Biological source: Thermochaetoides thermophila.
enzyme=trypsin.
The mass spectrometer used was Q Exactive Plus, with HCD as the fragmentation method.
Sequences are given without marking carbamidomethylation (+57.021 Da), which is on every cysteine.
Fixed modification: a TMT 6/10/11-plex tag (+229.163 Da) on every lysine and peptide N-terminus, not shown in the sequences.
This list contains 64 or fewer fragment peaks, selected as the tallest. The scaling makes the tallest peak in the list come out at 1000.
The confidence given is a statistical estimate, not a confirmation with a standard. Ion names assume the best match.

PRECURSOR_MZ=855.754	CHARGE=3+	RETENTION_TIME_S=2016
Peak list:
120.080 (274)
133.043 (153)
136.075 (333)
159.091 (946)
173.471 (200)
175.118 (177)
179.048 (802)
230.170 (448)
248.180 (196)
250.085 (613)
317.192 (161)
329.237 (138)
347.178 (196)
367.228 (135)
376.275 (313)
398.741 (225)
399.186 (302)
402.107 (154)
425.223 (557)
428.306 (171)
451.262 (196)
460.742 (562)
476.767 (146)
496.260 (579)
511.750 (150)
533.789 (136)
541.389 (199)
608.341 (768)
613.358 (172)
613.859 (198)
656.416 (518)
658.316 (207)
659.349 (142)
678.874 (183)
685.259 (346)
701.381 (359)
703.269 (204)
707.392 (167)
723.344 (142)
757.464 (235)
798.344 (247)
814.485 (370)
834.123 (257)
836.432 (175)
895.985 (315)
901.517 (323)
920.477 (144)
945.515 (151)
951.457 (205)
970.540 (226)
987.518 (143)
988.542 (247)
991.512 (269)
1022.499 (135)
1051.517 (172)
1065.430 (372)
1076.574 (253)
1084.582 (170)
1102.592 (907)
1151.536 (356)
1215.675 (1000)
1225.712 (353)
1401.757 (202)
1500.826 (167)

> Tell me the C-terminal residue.
C (cysteine).

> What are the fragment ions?
133.043 imm C(cam); 159.091 imm W; 179.048 y(1); 230.170 intact tag; 250.085 y(2); 329.237 b(1); 399.186 int PSVD; 428.306 b(2); 541.389 b(3); 656.416 b(4); 757.464 b(5); 814.485 b(6); 901.517 b(7); 970.540 b(8)-H2O; 988.542 b(8); 1065.430 y(10); 1084.582 b(9)-H2O; 1102.592 b(9); 1215.675 b(10); 1401.757 b(11); 1500.826 b(12)

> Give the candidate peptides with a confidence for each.
VVLDTGSSNLWVPSVDCGSIAC [confident, 99%]

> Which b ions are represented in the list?
b1, b2, b3, b4, b5, b6, b7, b8, b9, b10, b11 and b12.

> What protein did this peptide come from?
Aspartic-type endopeptidase-like protein (CTHT_0016370, G0S288, Chaetomium thermophilum), residues 101 to 122.

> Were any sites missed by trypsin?
Zero missed sites.